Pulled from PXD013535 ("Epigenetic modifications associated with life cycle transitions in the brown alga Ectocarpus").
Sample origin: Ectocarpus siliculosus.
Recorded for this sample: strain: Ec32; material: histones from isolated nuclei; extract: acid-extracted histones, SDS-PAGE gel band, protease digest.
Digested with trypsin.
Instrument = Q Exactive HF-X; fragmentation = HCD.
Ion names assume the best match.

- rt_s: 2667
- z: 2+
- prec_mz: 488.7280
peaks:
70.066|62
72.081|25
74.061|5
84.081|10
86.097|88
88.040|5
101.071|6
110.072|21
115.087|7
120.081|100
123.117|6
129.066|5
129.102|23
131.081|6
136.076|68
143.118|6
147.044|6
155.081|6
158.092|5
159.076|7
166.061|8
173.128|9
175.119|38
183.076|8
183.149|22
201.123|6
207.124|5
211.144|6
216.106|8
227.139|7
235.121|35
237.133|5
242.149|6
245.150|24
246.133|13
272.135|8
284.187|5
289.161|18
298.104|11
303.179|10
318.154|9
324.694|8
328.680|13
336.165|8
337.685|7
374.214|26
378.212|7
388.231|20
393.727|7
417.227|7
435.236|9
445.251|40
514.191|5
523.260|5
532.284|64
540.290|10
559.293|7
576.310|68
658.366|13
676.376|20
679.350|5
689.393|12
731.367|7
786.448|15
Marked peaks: 175.119: y1 +R; 303.179: y2 +Q; 374.214: y3 +A; 445.251: y4 +A; 532.284: y5 +S; 679.350: y6 +F; 183.076: b2 +[Gln->pyro-Glu]-QA; 298.104: b3 +D; 158.092: y1-NH3; 514.191: b5-H2O; 155.081: a2; 88.040: imm D; 101.071: imm Q; 120.081: imm F
Top hit: [Gln->pyro-Glu]-QADFSAAQR
Match probability: 0.99
Alternatives: none
Formula: C41H61N13O15
Calculated monoisotopic mass: 975.4410 Da
Precursor mass error: +0.4 ppm
Backbone bonds with an ion: 7 of 8
Measured neutral mass: 975.441 Da
Further peaks fit a co-eluting peptide: AGIPHTVPLSTVNR, 3+, precursor 487.94. Ions: 129.066: b2; 242.149: b3; 289.161: y2; 388.231: y3; 576.310: y5; 676.376: b7; 689.393: y6; 786.448: y7